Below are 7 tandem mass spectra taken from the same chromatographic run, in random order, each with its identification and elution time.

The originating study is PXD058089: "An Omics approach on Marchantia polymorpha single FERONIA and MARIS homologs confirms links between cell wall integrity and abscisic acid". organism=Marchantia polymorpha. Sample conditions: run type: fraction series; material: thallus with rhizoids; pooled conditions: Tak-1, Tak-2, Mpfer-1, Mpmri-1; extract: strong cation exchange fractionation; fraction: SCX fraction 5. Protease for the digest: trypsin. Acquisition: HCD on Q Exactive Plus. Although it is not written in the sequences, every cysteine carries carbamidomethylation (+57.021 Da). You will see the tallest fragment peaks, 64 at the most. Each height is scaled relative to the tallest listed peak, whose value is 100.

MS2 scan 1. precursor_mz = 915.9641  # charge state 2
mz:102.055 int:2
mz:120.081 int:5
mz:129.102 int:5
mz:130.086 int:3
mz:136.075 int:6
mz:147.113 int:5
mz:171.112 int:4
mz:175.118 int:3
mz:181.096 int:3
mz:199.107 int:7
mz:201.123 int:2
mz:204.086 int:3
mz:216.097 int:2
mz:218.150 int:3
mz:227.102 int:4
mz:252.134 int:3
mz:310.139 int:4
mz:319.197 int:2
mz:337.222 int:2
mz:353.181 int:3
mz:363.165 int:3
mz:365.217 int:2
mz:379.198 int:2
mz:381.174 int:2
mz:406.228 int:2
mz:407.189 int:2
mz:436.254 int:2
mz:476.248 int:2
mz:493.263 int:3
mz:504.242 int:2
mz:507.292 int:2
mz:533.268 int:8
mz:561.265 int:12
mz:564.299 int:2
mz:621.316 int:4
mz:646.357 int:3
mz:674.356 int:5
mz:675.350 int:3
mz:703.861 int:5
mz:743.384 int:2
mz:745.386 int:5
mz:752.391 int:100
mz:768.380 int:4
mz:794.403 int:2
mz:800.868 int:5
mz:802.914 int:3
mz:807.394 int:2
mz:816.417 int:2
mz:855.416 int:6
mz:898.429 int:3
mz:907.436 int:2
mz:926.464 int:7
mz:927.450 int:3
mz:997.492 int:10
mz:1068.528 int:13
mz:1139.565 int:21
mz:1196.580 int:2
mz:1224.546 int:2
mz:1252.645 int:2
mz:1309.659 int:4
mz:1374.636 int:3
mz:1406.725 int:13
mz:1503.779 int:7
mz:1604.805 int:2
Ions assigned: 102.055 -> a1 | 120.081 -> imm F | 129.102 -> y1-H2O | 130.086 -> y1-NH3 | 147.113 -> y1 | 171.112 -> int. GL | 199.107 -> a2 | 201.123 -> y2-NH3 | 216.097 -> int. GAS | 218.150 -> y2 | 227.102 -> b2 | 252.134 -> int. PPG | 310.139 -> b3-H2O | 319.197 -> y3 | 353.181 -> int. TPPG | 363.165 -> int. ASFG | 365.217 -> int. PPGL | 406.228 -> y4 | 407.189 -> b4-H2O | 436.254 -> int. PPGLA | 493.263 -> y5 | 504.242 -> b5-H2O | 507.292 -> int. PPGLAA | 561.265 -> b6-H2O | 564.299 -> y6 | 621.316 -> y7 | 674.356 -> b7-H2O | 703.861 -> y16^2 | 743.384 -> y17-H2O^2 | 745.386 -> b8-H2O | 752.391 -> y17^2 | 768.380 -> y8 | 794.403 -> y18-NH3^2 | 802.914 -> y18^2 | 816.417 -> b9-H2O | 855.416 -> y9 | 907.436 -> p-NH3^2 | 926.464 -> y10 | 997.492 -> y11 | 1068.528 -> y12 | 1139.565 -> y13 | 1252.645 -> y14 | 1309.659 -> y15 | 1406.725 -> y16 | 1503.779 -> y17 | 1604.805 -> y18
Assignment: EPTPPGLAAAASFGASSTAK
Match confidence: very strong
Other possibilities: none close
tR = 77.3 min

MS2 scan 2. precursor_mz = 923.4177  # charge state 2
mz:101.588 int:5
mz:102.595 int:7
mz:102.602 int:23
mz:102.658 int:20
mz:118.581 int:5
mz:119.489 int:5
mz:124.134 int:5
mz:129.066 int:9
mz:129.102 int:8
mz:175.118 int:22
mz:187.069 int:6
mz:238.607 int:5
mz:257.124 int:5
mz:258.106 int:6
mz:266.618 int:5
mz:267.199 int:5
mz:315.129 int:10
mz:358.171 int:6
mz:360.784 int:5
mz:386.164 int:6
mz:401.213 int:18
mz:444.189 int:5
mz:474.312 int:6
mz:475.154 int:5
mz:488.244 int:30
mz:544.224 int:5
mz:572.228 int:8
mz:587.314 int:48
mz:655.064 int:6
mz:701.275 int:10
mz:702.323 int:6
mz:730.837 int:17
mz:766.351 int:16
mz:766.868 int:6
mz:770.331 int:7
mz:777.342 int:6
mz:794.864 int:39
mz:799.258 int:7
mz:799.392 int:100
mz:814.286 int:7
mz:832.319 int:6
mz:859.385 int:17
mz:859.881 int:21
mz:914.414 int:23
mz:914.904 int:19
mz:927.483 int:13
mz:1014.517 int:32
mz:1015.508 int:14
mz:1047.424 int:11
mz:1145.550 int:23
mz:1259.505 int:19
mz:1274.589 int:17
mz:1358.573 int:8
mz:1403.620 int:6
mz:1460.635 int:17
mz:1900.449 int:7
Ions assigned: 129.066 -> b2 | 175.118 -> y1 | 187.069 -> int. EG | 258.106 -> b3 | 315.129 -> b4 | 358.171 -> a5 | 386.164 -> b5 | 401.213 -> y3 | 488.244 -> y4 | 572.228 -> b7 | 587.314 -> y5 | 701.275 -> b8 | 702.323 -> y12^2 | 730.837 -> y13^2 | 766.351 -> y14^2 | 794.864 -> y15^2 | 799.392 -> y7 | 832.319 -> b9 | 859.385 -> y16^2 | 859.881 -> y16^2 iso1 | 914.414 -> p-H2O^2 | 914.904 -> p-NH3^2 | 927.483 -> y8 | 1014.517 -> y9 | 1047.424 -> b11 | 1145.550 -> y10 | 1259.505 -> b13 | 1274.589 -> y11 | 1358.573 -> b14 | 1403.620 -> y12
Assignment: GAEGAGEEMSKPDVSPER
Match confidence: very strong
Other possibilities: none close
tR = 37.3 min

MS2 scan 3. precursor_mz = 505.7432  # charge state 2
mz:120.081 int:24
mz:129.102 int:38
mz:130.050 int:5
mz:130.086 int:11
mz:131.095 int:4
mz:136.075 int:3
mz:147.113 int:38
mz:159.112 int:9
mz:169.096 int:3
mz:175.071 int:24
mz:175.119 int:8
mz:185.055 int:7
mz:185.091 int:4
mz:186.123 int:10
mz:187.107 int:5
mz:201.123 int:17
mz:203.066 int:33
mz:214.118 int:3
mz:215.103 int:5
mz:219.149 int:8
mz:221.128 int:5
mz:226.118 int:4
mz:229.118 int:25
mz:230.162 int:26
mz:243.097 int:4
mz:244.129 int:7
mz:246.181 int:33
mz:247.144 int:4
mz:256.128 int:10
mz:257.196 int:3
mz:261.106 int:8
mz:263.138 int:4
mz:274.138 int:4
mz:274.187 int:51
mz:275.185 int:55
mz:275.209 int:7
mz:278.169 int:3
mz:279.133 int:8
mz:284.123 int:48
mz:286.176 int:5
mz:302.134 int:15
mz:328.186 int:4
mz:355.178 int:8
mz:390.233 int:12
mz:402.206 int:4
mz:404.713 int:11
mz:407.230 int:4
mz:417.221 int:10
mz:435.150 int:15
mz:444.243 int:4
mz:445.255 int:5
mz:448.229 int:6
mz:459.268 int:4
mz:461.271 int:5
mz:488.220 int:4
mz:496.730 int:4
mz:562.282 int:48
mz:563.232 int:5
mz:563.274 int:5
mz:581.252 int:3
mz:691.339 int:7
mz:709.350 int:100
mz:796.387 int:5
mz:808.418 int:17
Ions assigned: 120.081 -> imm F | 129.102 -> y1-H2O | 130.086 -> y1-NH3 | 147.113 -> y1 | 159.112 -> int. SV-CO | 169.096 -> int. SV-H2O | 175.071 -> a2 | 185.055 -> b2-H2O | 187.107 -> int. SV | 203.066 -> b2 | 219.149 -> int. VF-CO | 244.129 -> y4-H2O^2 | 247.144 -> int. VF | 257.196 -> y2-H2O | 274.138 -> a3 | 275.209 -> y2 | 284.123 -> b3-H2O | 302.134 -> b3 | 355.178 -> y6^2 | 390.233 -> y3 | 404.713 -> y7^2 | 435.150 -> int. FGDD | 448.229 -> y8^2 | 562.282 -> y5 | 691.339 -> y6-H2O | 709.350 -> y6 | 808.418 -> y7
Assignment: DSVFGDDKK
Match confidence: very strong
Other possibilities: none close
tR = 18.0 min

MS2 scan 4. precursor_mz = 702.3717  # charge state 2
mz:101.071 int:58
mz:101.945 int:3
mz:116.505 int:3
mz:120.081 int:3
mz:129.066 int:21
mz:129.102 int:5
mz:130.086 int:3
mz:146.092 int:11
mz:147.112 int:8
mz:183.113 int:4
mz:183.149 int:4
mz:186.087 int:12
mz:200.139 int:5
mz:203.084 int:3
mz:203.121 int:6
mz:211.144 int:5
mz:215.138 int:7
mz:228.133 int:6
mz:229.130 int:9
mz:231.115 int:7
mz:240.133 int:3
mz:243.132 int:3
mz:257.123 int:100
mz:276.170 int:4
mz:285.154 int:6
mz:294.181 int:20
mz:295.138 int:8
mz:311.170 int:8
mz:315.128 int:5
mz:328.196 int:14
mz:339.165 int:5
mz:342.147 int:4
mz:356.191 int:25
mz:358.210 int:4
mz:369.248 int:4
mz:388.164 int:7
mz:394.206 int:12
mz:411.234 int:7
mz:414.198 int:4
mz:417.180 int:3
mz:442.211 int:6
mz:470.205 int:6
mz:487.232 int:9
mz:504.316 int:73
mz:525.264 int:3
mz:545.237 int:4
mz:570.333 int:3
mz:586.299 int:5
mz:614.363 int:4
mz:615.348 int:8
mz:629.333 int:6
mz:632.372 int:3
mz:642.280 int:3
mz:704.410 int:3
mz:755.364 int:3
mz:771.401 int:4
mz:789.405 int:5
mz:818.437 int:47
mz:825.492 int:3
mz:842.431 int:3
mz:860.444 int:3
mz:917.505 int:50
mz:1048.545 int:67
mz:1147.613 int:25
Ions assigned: 101.071 -> a2 | 120.081 -> imm F | 129.066 -> b2 | 129.102 -> y1-H2O | 130.086 -> y1-NH3 | 147.112 -> y1 | 183.149 -> int. PI-CO | 186.087 -> int. GQ | 200.139 -> int. QV-CO | 203.121 -> int. VM-CO | 211.144 -> int. PI | 228.133 -> int. QV | 229.130 -> a3 | 231.115 -> int. VM | 257.123 -> b3 | 276.170 -> y2-H2O | 285.154 -> int. GQV | 294.181 -> y2 | 315.128 -> int. DAQ | 328.196 -> a4 | 339.165 -> b4-NH3 | 356.191 -> b4 | 358.210 -> int. PIF | 414.198 -> int. VDAQ | 417.180 -> int. MVDA | 470.205 -> b5-NH3 | 487.232 -> b5 | 504.316 -> y4 | 586.299 -> b6 | 615.348 -> y5-NH3 | 629.333 -> y11-H2O^2 | 632.372 -> y5 | 818.437 -> y7 | 917.505 -> y8 | 1048.545 -> y9 | 1147.613 -> y10
Assignment: AGQVMVDAQPIFK
Match confidence: very strong
Other possibilities: none close
tR = 74.2 min

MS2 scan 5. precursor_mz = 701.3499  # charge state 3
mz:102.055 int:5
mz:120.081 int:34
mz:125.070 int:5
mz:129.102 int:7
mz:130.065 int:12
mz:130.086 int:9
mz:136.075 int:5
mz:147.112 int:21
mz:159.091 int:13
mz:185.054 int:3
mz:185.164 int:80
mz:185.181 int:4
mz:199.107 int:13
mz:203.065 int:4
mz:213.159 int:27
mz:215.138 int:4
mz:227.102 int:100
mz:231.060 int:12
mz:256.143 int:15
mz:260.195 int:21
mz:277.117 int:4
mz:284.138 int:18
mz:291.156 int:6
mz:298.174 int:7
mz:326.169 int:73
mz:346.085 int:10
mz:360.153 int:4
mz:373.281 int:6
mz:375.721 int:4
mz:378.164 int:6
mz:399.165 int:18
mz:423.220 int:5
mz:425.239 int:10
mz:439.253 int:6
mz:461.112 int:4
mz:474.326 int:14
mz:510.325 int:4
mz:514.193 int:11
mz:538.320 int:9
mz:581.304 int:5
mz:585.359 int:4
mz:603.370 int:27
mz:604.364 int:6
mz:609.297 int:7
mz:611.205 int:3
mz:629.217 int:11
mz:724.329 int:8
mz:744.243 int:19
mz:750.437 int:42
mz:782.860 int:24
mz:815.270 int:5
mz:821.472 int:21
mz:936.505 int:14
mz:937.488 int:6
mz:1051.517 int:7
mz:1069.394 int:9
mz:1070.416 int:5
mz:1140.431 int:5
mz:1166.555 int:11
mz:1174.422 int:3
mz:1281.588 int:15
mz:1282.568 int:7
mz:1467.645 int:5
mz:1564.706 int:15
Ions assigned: 102.055 -> imm E | 120.081 -> imm F | 129.102 -> y1-H2O | 130.086 -> y1-NH3 | 147.112 -> y1 | 159.091 -> imm W | 185.164 -> a2 | 199.107 -> int. PE-CO | 203.065 -> int. DD-CO | 213.159 -> b2 | 215.138 -> int. TI | 227.102 -> int. PE | 231.060 -> int. DD | 256.143 -> int. PW-CO | 260.195 -> y2 | 277.117 -> int. FE | 284.138 -> int. PW | 326.169 -> int. PEV | 346.085 -> int. DDD | 360.153 -> int. FET-H2O | 373.281 -> y3 | 375.721 -> y6^2 | 378.164 -> int. FET | 399.165 -> int. PWD | 423.220 -> int. PEVP | 439.253 -> b4 | 461.112 -> int. DDDD | 474.326 -> y4 | 510.325 -> a5 | 514.193 -> int. PWDD | 538.320 -> b5 | 585.359 -> y5-H2O | 603.370 -> y5 | 609.297 -> int. PEVPW | 629.217 -> int. PWDDD | 724.329 -> int. PEVPWD | 744.243 -> int. PWDDDD | 750.437 -> y6 | 782.860 -> y13^2 | 821.472 -> y7 | 936.505 -> y8 | 1051.517 -> b9 | 1467.645 -> y12 | 1564.706 -> y13
Assignment: VIPEVPWDDDDAFETILK
Match confidence: very strong
Other possibilities: none close
tR = 96.2 min

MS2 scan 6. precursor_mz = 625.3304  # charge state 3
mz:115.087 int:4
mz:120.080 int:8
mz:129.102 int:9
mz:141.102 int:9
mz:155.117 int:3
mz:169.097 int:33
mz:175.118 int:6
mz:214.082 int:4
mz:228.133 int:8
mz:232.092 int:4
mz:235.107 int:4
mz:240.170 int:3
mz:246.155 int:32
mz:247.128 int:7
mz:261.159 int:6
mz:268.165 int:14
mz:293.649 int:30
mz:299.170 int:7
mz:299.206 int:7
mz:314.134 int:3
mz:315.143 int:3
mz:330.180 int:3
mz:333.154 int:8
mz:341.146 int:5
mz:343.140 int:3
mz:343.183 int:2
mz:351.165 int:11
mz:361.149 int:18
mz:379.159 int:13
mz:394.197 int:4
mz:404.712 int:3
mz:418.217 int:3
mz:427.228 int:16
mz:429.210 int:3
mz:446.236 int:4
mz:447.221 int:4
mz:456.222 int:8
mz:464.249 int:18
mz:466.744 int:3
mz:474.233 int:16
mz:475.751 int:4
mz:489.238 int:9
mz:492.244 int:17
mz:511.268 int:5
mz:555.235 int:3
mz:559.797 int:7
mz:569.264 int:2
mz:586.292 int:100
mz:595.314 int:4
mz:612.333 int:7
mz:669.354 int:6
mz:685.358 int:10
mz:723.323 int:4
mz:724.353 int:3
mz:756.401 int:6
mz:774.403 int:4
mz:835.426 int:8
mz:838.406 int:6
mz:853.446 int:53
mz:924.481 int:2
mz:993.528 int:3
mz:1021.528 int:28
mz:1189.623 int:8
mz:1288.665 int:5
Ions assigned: 141.102 -> b3-H2O^2 | 169.097 -> int. AP | 175.118 -> y1 | 246.155 -> y2 | 268.165 -> int. VAP | 293.649 -> y6^2 | 299.206 -> b3 | 314.134 -> int. PTD | 341.146 -> int. PGAD | 343.183 -> y7^2 | 418.217 -> b9-H2O^2 | 427.228 -> b9^2 | 466.744 -> b10-H2O^2 | 475.751 -> b10^2 | 489.238 -> y5 | 511.268 -> b11^2 | 555.235 -> int. PTDGPS | 559.797 -> b12^2 | 569.264 -> y6-NH3 | 586.292 -> y6 | 595.314 -> b13^2 | 612.333 -> b6 | 669.354 -> b7 | 685.358 -> y7 | 756.401 -> y8 | 835.426 -> b9-H2O | 853.446 -> b9 | 924.481 -> y10 | 993.528 -> a11 | 1021.528 -> b11 | 1189.623 -> b13 | 1288.665 -> b14
Assignment: KVAPTDGPSPAPAVPGADAR
Match confidence: very strong
Other possibilities: none close
tR = 45.4 min

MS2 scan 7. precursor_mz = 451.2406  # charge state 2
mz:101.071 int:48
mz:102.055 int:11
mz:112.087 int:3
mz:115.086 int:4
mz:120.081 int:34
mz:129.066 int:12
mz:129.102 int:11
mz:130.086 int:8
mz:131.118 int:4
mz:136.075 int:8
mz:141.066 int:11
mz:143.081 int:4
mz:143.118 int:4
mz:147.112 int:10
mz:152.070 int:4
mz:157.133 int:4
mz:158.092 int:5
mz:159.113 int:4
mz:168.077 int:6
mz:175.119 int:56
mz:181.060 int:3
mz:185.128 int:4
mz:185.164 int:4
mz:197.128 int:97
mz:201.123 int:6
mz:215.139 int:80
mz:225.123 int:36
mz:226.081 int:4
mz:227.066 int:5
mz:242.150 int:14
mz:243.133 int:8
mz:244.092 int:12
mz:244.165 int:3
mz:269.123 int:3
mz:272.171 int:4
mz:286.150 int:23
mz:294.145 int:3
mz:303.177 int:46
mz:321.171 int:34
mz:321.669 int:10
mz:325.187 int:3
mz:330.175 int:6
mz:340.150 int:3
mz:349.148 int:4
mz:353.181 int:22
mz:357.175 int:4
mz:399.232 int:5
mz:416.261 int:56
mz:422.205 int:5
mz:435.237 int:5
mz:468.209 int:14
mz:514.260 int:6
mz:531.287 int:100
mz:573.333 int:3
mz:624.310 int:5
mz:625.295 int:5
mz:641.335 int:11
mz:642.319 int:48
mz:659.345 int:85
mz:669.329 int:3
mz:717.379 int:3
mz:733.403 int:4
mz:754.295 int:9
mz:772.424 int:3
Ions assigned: 101.071 -> imm Q | 102.055 -> a1 | 112.087 -> imm R-NH3 | 158.092 -> y1-NH3 | 175.119 -> y1 | 215.139 -> a2 | 225.123 -> b2-H2O | 242.150 -> int. LQ | 243.133 -> b2 | 244.092 -> int. QD | 286.150 -> y2-NH3 | 303.177 -> y2 | 321.171 -> y5-H2O^2 | 330.175 -> y5^2 | 353.181 -> b3-H2O | 357.175 -> int. LQD | 399.232 -> y3-NH3 | 416.261 -> y3 | 468.209 -> b4-H2O | 514.260 -> y4-NH3 | 531.287 -> y4 | 641.335 -> y5-H2O | 642.319 -> y5-NH3 | 659.345 -> y5 | 772.424 -> y6
Assignment: ELQDLQR
Match confidence: very strong
Other possibilities: none close
tR = 28.2 min